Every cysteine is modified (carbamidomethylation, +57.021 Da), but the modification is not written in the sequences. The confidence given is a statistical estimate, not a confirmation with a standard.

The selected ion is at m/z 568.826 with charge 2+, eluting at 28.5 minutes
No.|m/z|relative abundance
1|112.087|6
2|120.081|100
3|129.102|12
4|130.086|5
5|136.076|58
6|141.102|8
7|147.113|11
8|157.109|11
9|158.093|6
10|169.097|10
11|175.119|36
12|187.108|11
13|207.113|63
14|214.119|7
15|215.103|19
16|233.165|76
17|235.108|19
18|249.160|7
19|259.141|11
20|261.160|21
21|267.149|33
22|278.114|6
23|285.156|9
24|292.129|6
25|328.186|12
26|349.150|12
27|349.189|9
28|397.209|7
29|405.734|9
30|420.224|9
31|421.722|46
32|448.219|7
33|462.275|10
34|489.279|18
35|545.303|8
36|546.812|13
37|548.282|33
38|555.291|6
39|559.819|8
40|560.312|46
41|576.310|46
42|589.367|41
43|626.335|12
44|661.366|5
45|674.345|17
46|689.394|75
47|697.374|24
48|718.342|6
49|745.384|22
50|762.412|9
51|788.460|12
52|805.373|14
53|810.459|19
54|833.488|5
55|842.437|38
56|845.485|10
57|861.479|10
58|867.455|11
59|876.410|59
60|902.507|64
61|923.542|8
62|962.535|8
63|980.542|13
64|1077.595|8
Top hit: RLYDITVTR
Confidence: confident
Modified residues: none
Cleavages seen: 7 of 8
Measured neutral mass: 1135.637 Da
Order taken from the database: Y3-D4
Assignments: 112.087: immonium R-NH3 | 136.076: immonium Y | 157.109: y1-H2O | 158.093: y1-NH3 | 175.119: y1 | 259.141: y2-NH3 | 548.282: b4 | 559.819: precursor-H2O^2 | 560.312: precursor-NH3^2 | 589.367: y5 | 661.366: b5 | 745.384: b6-NH3 | 762.412: b6 | 833.488: a7 | 861.479: b7 | 867.455: y7 | 962.535: b8 | 980.542: y8
Another precursor seems to contribute: FIASYGTSYK, 2+, precursor 568.78. Ions: 147.113: y1 | 261.160: b2 | 397.209: y3 | 718.342: y6 | 805.373: y7 | 876.410: y8

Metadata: The digesting enzyme was trypsin. The peptide ions were fragmented by HCD; the mass spectrometer was Orbitrap Exploris 480.